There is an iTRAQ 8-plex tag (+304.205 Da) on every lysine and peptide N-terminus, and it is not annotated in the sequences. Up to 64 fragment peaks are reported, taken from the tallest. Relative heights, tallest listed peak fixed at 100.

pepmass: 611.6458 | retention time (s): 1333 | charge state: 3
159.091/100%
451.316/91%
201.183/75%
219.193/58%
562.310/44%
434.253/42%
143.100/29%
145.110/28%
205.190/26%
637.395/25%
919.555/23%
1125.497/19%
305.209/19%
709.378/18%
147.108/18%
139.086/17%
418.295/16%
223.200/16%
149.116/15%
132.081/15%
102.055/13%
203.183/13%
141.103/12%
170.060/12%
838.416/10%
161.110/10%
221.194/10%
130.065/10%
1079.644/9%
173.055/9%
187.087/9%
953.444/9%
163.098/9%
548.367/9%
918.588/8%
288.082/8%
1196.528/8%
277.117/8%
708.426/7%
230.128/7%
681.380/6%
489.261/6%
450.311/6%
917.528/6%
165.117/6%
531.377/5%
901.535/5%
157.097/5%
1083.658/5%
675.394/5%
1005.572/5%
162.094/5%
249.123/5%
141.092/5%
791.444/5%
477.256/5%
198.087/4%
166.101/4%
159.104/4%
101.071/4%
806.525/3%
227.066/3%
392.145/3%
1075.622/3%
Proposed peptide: EQFEDGDAWK (confidence 0.99)
Formula: C68[13C]14H121N19[15N]2O26
Monoisotopic mass: 1831.9202 Da
Precursor error: -2.5 ppm
Intensity explained: 43%
Bonds covered: 8 of 9
Observed mass: 1831.916 Da
Explained peaks: y1 451.316, y2 637.395, y3 708.426, b1 434.253, b2 562.310, b3 709.378, b4 838.416, b5 953.444, b7 1125.497, b8 1196.528, a3 681.380, int(DGD) 288.082, int(FED) 392.145, immonium Q 101.071, immonium E 102.055, immonium W 159.091, whole tag 305.209

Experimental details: Sample from Acanthochromis polyacanthus. The sample: material: whole brain; time: juvenile, 5 weeks old; extract: protein, tryptic peptides, SCX fractionated; mixed channels: control and elevated CO2 (short-term, long-term, inter-generational) for sensitive and tolerant parental phenotypes. The proteins underwent trypsin digestion. MS instrument: Q Exactive HF.